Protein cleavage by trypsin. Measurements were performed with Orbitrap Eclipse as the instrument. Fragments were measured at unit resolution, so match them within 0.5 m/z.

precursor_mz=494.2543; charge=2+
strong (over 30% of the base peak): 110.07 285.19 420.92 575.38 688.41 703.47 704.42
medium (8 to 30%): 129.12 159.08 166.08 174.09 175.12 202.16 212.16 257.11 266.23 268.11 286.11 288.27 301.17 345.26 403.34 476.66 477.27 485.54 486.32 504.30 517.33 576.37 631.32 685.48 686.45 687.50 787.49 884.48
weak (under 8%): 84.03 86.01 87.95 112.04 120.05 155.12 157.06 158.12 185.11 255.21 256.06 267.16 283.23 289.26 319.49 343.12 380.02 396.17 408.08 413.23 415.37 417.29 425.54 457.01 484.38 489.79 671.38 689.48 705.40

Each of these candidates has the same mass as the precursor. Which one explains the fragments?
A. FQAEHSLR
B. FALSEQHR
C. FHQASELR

Option C: FHQASELR.

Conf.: 0.99
Identified fragments:
imm(L/I)	86.01
imm(H)	110.07
y1	175.12
a2	257.11
b2	285.19
y2	288.27
b3-NH3	396.17
b3	413.23
y3	417.29
y7^2	420.92
b4	484.38
parent-H2O^2	485.54
y4	504.30
y5	575.38
y5 isotope	576.37
y6-NH3	686.45
y6-NH3 isotope	687.50
y6	703.47
y6 isotope	704.42